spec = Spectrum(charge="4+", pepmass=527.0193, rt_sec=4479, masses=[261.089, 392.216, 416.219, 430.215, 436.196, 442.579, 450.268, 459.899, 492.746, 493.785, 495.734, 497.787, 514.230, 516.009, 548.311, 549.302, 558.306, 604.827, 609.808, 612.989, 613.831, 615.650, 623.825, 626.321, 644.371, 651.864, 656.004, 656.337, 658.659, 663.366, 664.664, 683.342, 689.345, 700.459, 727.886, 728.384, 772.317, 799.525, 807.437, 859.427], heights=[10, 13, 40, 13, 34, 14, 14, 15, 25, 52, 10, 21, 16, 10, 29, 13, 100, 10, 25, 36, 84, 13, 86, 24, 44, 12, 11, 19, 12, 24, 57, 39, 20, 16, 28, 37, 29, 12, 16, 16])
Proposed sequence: LN(deam)KIEEMMESGQ(deam)ISRLPK
P(correct): 85%
Modified residues: deamidation on N2 and deamidation on Q12
Elemental formula: C89H153N23O31S2
Theoretical neutral mass: 2104.0544 Da
Precursor error: -3.0 ppm
Observed mass: 2104.048 Da
Residues the ladder does not order: K3-E6, G11-K18
Annotation:
| m/z | ion |
|---|---|
| 558.306 | y10++ |
| 623.825 | y11++ |
| 664.664 | y17+++ |
| 493.785 | y9++ |
| 416.219 | y11+++ |
| 728.384 | b6 |
| 626.321 | y16+++ |
| 689.345 | y12++ |
| 859.427 | b7 |
| 459.899 | y12+++ |
| 450.268 | y8++ |
| 549.302 | y10-H2O++ |
| 430.215 | b7++ |
| 495.734 | b8++ |
| 261.089 | internal-EM |

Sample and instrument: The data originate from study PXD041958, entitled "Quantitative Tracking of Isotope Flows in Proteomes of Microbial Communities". Chemoautotrophic acid mine drainage biofilms grown in laboratory bioreactors with (15NH4)2SO4 as nitrogen source; whole-cell protein extract digested and analysed by LC-MS/MS on an LTQ Orbitrap Velos with Orbitrap MS2. The sample: organism: acid mine drainage microbial community; material: biofilm; time: time point 0; setting: laboratory bioreactor, 40 °C, aerobic. enzyme=trypsin. Mass spectrometer LTQ Orbitrap Velos, fragmentation CID.